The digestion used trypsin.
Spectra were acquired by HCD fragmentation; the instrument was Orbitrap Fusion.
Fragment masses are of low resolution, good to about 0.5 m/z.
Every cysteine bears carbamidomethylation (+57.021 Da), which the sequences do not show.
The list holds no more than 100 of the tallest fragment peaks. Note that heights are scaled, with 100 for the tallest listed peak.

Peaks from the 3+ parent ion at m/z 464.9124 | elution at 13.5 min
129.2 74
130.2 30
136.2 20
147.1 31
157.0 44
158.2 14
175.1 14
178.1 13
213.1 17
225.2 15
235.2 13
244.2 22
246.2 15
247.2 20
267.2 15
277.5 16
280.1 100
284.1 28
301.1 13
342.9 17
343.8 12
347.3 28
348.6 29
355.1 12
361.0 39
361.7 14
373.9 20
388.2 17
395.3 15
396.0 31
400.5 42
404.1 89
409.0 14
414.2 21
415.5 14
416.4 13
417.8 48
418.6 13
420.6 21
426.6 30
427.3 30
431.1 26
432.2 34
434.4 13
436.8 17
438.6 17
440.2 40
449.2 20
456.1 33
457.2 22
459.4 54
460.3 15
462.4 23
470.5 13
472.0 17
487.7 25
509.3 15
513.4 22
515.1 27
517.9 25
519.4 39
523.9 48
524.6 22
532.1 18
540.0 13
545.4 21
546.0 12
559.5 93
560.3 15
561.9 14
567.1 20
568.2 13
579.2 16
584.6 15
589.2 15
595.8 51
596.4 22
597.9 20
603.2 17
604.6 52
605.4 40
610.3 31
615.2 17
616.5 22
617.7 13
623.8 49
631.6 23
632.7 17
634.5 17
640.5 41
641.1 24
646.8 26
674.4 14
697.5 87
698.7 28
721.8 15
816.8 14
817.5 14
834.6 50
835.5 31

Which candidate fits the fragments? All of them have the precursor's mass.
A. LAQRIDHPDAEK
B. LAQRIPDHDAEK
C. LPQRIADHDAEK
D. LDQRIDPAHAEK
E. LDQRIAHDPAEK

Answer: A
b and y ion matches: 14 for A, 9 for B, 7 for C, 7 for D and 12 for E.

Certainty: 0.99
Fragment ions: y1-H2O 129.2; y1 147.1; y3 347.3; b7^2+ 417.8; y4 462.4; b9^2+ 523.9; y5 or b10^2+ 559.5; b11^2+ 623.8; y11^2+ 640.5; b6 697.5; b7 834.6; b7 M+1 835.5